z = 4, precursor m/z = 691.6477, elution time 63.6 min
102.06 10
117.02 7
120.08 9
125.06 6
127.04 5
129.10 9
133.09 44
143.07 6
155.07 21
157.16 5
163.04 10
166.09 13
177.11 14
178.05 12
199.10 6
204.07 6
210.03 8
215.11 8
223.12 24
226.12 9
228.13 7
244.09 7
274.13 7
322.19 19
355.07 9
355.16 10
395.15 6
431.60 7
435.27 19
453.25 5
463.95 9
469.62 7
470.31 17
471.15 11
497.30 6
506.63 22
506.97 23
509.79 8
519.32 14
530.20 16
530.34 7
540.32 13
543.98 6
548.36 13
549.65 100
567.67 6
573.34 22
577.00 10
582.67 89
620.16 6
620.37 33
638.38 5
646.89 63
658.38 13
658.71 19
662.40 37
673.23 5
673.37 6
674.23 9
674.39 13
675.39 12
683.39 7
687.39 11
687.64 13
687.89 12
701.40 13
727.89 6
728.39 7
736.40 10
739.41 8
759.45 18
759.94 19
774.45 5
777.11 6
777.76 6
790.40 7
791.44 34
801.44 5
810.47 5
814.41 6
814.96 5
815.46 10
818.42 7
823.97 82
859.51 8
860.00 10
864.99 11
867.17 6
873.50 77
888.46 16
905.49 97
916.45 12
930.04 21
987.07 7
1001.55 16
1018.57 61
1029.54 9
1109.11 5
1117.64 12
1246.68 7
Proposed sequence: RPKHPIKHQGLPQEVLNENLLRF 99%
Modifications: none
Chemical formula: C125H203N39O32
Monoisotopic mass: 2762.5456 Da
Precursor error: +5.8 ppm
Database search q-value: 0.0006
Protein match: Alpha-S1-casein (CSN1S1, P02662)
Position in protein: 16-38
Species: Bos taurus
Neutral mass: 2762.562 Da
Stretches of unproven order: R1-H4, P5-L11
Fragment matches:
102.06,immonium E
120.08,immonium F
166.09,y1
226.12,PQ internal
228.13,LN internal
244.09,NE internal
322.19,y2
355.16,PQE internal
431.60,b11^3
435.27,y3
453.25,y7^2
463.95,b12^3
506.63,b13^3
506.97,b13^3 13C
509.79,y8^2
519.32,b4
548.36,y4
549.65,b14^3
582.67,b15^3
620.37,b16^3
638.38,b11-NH3^2
646.89,b11^2
658.38,b17^3
658.71,b17^3 13C
662.40,y5
687.39,p-NH3^4
687.64,p-NH3^4 13C
687.89,p-NH3^4 13C2
701.40,b18^3
727.89,y12-NH3^2
728.39,y12-NH3^2 13C
736.40,y12^2
739.41,b19^3
759.45,b13^2
759.94,b13^2 13C
777.11,b20^3
791.44,y6
814.96,b14-H2O^2
815.46,b14-NH3^2
823.97,b14^2
864.99,b15-NH3^2
873.50,b15^2
888.46,y7-NH3
905.49,y7
930.04,b16^2
987.07,b17^2
1001.55,y8-NH3
1018.57,y8
1117.64,y9
1246.68,y10

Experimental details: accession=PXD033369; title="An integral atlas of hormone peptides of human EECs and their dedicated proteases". Organism: Homo sapiens. Experimental condition: genotype: CPE knockout. Digestion protocol: none (no protease). Mass spectrometer: Orbitrap Exploris 480.